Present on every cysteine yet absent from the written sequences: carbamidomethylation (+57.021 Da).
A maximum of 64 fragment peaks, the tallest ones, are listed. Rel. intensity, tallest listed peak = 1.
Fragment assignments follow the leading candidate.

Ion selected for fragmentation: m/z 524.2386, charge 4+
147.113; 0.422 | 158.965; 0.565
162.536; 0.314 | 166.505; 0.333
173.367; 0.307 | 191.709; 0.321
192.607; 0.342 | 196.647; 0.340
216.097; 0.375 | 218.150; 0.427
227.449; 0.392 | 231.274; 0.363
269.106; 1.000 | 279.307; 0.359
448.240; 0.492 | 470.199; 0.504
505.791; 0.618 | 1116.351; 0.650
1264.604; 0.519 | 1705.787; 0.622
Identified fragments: y1 +K at 147.113 | y2 +A at 218.150 | y4 +TE at 448.240 | b2 +SQ at 216.097
Likeliest peptide: SQMHAHEQDRAEPETEAK [tentative, 60%]
Observed mass: 2092.925 Da

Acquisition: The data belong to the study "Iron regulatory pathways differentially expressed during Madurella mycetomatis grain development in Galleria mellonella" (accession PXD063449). The sample was sourced from Madurella mycetomatis. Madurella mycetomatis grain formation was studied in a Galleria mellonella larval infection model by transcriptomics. Conditions of this sample: strain: MM55; material: mycelia; treatment: iron limitation; time: 7 days; medium: iron-deplete yeast nitrogen base with glucose and glutamine, pH 6.5; extract: SDS lysate, FASP tryptic digest. Cleaved with trypsin. Instrument: Q Exactive, HCD.